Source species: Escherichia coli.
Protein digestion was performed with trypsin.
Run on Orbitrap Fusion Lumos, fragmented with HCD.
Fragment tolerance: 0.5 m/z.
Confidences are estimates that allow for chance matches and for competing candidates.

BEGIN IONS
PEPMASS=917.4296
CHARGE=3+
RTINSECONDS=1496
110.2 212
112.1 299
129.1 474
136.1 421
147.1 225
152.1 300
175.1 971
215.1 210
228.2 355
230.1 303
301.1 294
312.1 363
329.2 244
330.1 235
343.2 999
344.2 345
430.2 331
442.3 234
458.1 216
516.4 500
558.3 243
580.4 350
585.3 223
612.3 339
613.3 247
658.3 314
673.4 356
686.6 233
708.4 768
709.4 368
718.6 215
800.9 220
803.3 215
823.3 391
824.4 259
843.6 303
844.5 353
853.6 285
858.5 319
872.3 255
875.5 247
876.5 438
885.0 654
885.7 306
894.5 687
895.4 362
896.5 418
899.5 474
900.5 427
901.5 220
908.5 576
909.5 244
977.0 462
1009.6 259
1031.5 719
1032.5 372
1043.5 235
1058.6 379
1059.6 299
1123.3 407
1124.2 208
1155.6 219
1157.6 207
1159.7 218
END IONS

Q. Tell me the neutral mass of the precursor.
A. (m/z − 1.00728) × 3 = 2749.267 Da.

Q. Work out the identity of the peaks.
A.
* 110.2 = imm. H
* 136.1 = imm. Y
* 175.1 = y1
* 228.2 = b2
* 343.2 = b3
* 442.3 = b4
* 516.4 = y8++
* 580.4 = y4
* 658.3 = b11++
* 673.4 = y16+++
* 708.4 = y5
* 709.4 = y5 13C
* 718.6 = y11++
* 803.3 = y19+++
* 823.3 = y6
* 824.4 = y6 13C
* 894.5 = y7
* 895.4 = y7 13C
* 1031.5 = y8
* 1032.5 = y8 13C
* 1159.7 = y9

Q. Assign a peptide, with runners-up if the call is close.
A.
1. LNDVEYHESIDEM[+15.9949]KHADKYIER: very strong

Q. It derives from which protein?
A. Bacterioferritin (Z4695, A0A9Q6Z9Z5), residues 40 to 61.

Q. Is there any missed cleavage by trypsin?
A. The peptide has 2, after K14 and K18.